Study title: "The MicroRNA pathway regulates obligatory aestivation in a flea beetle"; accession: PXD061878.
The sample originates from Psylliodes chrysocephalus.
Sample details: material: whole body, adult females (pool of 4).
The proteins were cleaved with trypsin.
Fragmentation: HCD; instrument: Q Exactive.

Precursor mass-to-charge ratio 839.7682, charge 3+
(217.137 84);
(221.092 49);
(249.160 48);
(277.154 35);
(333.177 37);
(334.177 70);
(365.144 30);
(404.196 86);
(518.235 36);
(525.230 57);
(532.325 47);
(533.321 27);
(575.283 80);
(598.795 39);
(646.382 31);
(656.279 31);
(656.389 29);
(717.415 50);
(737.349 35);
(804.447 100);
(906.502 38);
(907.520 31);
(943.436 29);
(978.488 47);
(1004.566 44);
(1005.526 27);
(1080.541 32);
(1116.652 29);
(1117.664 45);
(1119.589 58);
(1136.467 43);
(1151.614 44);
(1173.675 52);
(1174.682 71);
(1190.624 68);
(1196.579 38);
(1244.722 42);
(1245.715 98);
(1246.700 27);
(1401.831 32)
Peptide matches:
* EANEKLEELASLADSISASLLGEK (prob. 90%)
Calculated mass: 2516.2857 Da
Mass error: -1.2 ppm
Protein: Huntingtin-interacting protein 1 (PSYICH_LOCUS3666, A0A9P0CQH9)
Order not shown by the fragments: E1-E8, L9-L12, S15-I16, S19-L21, G22-K24
Annotation: 333.177 -> y3 | 334.177 -> b6-H2O²⁺ | 598.795 -> b11-H2O²⁺ | 646.382 -> y6 | 717.415 -> y7 | 804.447 -> y8 | 943.436 -> b8 | 1004.566 -> y10 | 1119.589 -> y11 | 1190.624 -> y12 | 1196.579 -> b11-H2O
Apparently also in the isolation window: YLGVAGPINFLPFLR/2 at m/z 838.98, with 277.154 -> b2 | 532.325 -> y4 | 1116.652 -> y9 | 1173.675 -> y10 | 1244.722 -> y11